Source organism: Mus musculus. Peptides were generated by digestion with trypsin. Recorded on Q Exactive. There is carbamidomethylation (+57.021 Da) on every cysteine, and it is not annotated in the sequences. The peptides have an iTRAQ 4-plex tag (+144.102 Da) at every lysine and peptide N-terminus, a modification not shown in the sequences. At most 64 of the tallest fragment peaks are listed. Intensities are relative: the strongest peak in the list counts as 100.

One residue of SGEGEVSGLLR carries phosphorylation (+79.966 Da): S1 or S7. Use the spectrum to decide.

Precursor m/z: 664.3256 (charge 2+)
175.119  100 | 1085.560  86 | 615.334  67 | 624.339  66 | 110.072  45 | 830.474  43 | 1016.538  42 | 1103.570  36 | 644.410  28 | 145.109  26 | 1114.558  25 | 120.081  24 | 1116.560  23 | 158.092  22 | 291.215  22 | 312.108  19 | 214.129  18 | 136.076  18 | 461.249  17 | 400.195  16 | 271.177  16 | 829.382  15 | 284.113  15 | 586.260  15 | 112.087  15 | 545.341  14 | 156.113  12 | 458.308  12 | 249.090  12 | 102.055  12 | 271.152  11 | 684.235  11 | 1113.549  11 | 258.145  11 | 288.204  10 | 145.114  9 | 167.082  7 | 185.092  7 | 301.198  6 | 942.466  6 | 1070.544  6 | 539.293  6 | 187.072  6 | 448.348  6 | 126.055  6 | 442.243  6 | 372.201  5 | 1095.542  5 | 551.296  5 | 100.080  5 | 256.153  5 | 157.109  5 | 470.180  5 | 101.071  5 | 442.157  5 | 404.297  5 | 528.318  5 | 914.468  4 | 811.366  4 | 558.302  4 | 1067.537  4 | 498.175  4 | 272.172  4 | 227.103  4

A fit to y6 at 644.410, y8 at 830.474 and y10 at 1016.538 is obtained with S1 and not with S7. The site is S1, and the peptide is written S(+79.97)GEGEVSGLLR.

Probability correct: 0.99
Labelled peaks: {"175.119": "y1", "288.204": "y2", "458.308": "y4", "545.341": "y5", "644.410": "y6", "830.474": "y8", "1016.538": "y10", "312.108": "b1", "498.175": "b3", "684.235": "b5", "157.109": "y1-H2O", "158.092": "y1-NH3", "271.177": "y2-NH3", "528.318": "y5-NH3", "271.152": "b2-H3PO4", "400.195": "b3-H3PO4", "586.260": "b5-H3PO4", "829.382": "b8-H3PO4", "942.466": "b9-H3PO4", "284.113": "a1", "470.180": "a3", "615.334": "precursor-H3PO4^2", "187.072": "int(GE)", "258.145": "int(SGL)", "102.055": "immonium E", "112.087": "immonium R-NH3", "145.109": "tag ion"}